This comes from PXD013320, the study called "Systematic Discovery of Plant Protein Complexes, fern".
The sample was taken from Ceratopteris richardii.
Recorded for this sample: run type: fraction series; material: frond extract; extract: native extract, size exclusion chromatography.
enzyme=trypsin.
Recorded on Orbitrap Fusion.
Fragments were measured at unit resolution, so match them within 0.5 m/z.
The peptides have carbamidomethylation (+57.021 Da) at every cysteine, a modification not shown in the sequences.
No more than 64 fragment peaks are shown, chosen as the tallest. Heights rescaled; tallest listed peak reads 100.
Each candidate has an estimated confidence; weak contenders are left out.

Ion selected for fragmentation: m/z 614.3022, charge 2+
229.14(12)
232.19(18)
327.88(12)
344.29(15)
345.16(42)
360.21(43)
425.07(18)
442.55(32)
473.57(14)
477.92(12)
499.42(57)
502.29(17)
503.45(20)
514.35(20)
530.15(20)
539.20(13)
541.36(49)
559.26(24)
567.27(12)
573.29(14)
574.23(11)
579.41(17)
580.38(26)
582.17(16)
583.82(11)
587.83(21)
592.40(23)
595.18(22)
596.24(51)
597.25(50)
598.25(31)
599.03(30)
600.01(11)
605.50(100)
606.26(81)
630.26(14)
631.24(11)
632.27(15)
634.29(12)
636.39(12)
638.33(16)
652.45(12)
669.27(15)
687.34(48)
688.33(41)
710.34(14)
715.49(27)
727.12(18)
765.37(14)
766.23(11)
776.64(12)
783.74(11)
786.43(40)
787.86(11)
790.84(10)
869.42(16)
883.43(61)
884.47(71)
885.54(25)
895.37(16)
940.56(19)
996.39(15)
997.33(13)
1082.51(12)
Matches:
1. DDNPVGADVIGR | confident
Formula: C50H82N16O20 | Matched intensity: 35% | Bonds covered: 7 of 11 | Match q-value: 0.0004 | Protein: Phospholipase D (KP509_21G083200, A0A8T2SBY7) | Position in protein: 99-110 | Protein's organism: Ceratopteris richardii | Observed mass: 1226.590 Da | Order not fixed by the main ion series: D8-I10, G11-R12
Annotation: 232.19: y2, 344.29: y7(2+), 345.16: y3 or b3, 425.07: b4-17, 442.55: y9(2+), 499.42: y10(2+), 541.36: b5, 559.26: y5, 605.50: precursor-18(2+), 630.26: y6, 669.27: b7, 687.34: y7, 786.43: y8, 883.43: y9, 996.39: b10